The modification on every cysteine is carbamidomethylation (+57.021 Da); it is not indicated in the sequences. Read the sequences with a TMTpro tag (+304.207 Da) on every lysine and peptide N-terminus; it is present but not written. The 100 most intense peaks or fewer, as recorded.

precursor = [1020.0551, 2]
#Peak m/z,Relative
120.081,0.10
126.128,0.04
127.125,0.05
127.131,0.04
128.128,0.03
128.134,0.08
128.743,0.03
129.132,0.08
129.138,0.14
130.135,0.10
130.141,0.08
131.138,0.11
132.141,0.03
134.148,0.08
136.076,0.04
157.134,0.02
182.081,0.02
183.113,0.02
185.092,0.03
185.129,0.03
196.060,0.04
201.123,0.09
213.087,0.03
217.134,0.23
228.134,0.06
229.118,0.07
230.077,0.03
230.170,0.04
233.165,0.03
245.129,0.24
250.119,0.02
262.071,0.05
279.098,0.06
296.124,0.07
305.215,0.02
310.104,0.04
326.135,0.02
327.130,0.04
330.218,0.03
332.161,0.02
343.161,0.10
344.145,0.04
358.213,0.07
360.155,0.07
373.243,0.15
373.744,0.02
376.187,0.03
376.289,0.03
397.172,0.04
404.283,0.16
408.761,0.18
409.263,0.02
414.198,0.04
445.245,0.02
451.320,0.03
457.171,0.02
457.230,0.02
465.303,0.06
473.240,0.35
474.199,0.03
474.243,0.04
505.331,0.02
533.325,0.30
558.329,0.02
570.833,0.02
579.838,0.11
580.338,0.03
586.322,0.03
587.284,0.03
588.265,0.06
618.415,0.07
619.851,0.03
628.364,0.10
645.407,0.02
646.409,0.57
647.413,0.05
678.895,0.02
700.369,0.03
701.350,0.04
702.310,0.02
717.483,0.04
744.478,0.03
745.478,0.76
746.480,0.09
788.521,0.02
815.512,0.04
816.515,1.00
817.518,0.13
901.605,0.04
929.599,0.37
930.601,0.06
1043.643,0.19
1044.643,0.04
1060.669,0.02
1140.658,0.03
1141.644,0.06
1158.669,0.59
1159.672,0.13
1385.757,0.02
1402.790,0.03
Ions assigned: 182.081 -> y1 +Y, 296.124 -> y2 +N, 404.283 -> b1 +V, 533.325 -> b2 +E, 646.409 -> b3 +I, 745.478 -> b4 +V, 816.515 -> b5 +A, 929.599 -> b6 +I, 1043.643 -> b7 +N, 1158.669 -> b8 +D, 1402.790 -> b10 +PF, 279.098 -> y2-NH3, 1140.658 -> b8-H2O, 1141.644 -> b8-NH3, 1385.757 -> b10-NH3, 376.289 -> a1, 505.331 -> a2, 618.415 -> a3, 717.483 -> a4, 788.521 -> a5, 901.605 -> a6, 157.134 -> AI-CO internal, 185.092 -> DP-CO internal, 185.129 -> AI internal, 201.123 -> ID-CO internal, 213.087 -> DP internal, 217.134 -> PF-CO internal, 228.134 -> IN internal, 229.118 -> ID internal, 230.077 -> ND internal, 245.129 -> PF internal, 327.130 -> NDP internal, 343.161 -> IND internal, 358.213 -> PFI internal, 360.155 -> DPF internal, 376.187 -> FID internal, 414.198 -> AIND internal, 473.240 -> DPFI internal, 474.199 -> NDPF internal, 586.322 -> PFIDL internal, 700.369 -> PFIDLN internal, 120.081 -> Imm-F, 136.076 -> Imm-Y, 305.215 -> cleaved tag, 126.128 -> tag reporter, 127.125 -> tag reporter, 127.131 -> tag reporter, 128.128 -> tag reporter, 128.134 -> tag reporter, 129.132 -> tag reporter, 129.138 -> tag reporter, 130.135 -> tag reporter, 130.141 -> tag reporter, 131.138 -> tag reporter, 132.141 -> tag reporter, 134.148 -> tag reporter, 474.243 -> DPFI internal isotope, 647.413 -> b3 isotope, 746.480 -> b4 isotope, 817.518 -> b5 isotope, 930.601 -> b6 isotope, 1044.643 -> b7 isotope, 1159.672 -> b8 isotope
Hits: {"VEIVAINDPFIDLNY": "near certain, 99%"}
Modified residues: only the fixed ones
Monoisotopic mass: 2038.0947 Da
Precursor mass error: +0.4 ppm
Intensity explained: 84%
Cleavages seen: 11 of 14
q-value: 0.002
Precursor neutral mass: 2038.096 Da

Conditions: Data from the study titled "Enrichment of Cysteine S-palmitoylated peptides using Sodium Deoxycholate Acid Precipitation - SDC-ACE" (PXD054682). Species listed for the study: Acyrthosiphon pisum and Mus musculus. Conditions of this sample: material: tissue membrane protein fraction (pooled TMT mix of six tissues); tmt channels: kidney, heart, brain, liver, brown adipose tissue, white adipose tissue (2 replicates each), tissue mixture; extract: SDC-ACE enriched de-palmitoylated peptides; method: TMTpro labelling, high pH RP fractionation, Orbitrap Exploris 480, HCD; fraction: high pH fraction 05. Protease used: trypsin. How were the ions fragmented? By HCD.